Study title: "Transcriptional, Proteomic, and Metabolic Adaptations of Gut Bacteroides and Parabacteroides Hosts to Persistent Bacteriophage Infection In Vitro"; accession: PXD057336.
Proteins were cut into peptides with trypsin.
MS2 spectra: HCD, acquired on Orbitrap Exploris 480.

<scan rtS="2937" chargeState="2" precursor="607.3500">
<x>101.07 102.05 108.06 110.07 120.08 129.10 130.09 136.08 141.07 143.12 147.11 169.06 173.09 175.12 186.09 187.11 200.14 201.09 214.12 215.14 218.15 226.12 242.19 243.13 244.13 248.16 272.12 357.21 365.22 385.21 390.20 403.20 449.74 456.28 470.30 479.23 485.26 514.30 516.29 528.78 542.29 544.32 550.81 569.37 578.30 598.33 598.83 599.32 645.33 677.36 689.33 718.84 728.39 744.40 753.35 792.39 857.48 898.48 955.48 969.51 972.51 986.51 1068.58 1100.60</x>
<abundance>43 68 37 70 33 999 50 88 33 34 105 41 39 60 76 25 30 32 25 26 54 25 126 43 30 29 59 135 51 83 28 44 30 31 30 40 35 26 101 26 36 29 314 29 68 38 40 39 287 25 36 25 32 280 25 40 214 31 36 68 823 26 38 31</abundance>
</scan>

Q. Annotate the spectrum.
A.
| m/z | ion |
|---|---|
| 175.12 | y1 |
| 403.20 | y3 |
| 516.29 | y4 |
| 645.33 | y5 |
| 744.40 | y6 |
| 857.48 | y7 |
| 972.51 | y8 |
| 1100.60 | y9 |
| 550.81 | y9++ |
| 242.19 | b2 |
| 357.21 | b3 |
| 470.30 | b4 |
| 569.37 | b5 |
| 955.48 | y8-NH3 |
| 542.29 | y9-NH3++ |
| 598.83 | parent-NH3++ |
| 215.14 | EL-CO internal |
| 243.13 | EL internal |
| 244.13 | KD internal |
| 456.28 | KDLV internal |
| 102.05 | immonium E |

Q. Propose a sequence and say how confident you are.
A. {"IKDLVELNNR": 0.99}

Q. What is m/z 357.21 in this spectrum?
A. m/z 357.21 is b3: the first 3 residues (IKD), charge 1+.